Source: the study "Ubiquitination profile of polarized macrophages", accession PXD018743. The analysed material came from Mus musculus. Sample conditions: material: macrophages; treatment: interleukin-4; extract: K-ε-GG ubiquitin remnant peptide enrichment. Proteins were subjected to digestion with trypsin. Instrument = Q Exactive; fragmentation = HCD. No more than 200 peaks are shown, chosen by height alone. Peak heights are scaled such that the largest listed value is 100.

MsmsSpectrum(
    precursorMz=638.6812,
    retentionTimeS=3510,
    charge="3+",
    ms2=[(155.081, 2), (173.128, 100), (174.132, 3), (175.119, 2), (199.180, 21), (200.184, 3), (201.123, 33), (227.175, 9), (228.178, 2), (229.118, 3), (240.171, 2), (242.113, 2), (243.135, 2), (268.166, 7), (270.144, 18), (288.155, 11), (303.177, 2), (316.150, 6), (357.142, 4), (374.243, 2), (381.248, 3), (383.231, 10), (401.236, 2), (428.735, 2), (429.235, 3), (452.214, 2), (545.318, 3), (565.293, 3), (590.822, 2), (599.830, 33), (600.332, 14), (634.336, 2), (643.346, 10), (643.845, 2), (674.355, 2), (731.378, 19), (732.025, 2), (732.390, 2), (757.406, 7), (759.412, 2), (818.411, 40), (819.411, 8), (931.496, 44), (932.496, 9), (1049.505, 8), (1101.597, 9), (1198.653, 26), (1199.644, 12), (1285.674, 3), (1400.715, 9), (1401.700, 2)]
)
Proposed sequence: SISIIDSPGILSGEK(gg)QR 99%
Modified residues: a diglycine remnant of ubiquitin on K15
Elemental formula: C81H140N24O29
Monoisotopic mass: 1913.0218 Da
Mass error: -0.0 ppm
Cleavages seen: 14 of 16
Protein: EH domain-containing protein 4 (Ehd4, Q9EQP2)
Location: 151-167
Protein's organism: Mus musculus
Precursor neutral mass: 1913.022 Da
Residues the ladder does not order: S1-I2, G9-I10
Marked peaks: 155.081 PG internal | 173.128 a2 | 174.132 a2 isotope | 175.119 y1 | 199.180 II-CO internal | 200.184 II-CO internal isotope | 201.123 b2 | 227.175 II internal | 228.178 II internal isotope | 229.118 ID internal | 242.113 SPG internal | 268.166 PGI internal | 270.144 b3-H2O | 288.155 b3 | 303.177 y2 | 316.150 IDS internal | 357.142 DSPG internal | 381.248 PGIL internal | 383.231 b4-H2O | 401.236 b4 | 429.235 SIID internal | 545.318 y3 | 590.822 y10-H2O++ | 599.830 y10++ | 600.332 y10++ isotope | 634.336 y11-H2O++ | 643.346 y11++ | 643.845 y11++ isotope | 674.355 y4 | 731.378 y5 | 757.406 y13++ | 818.411 y6 | 819.411 y6 isotope | 931.496 y7 | 932.496 y7 isotope | 1101.597 y9 | 1198.653 y10 | 1285.674 y11 | 1400.715 y12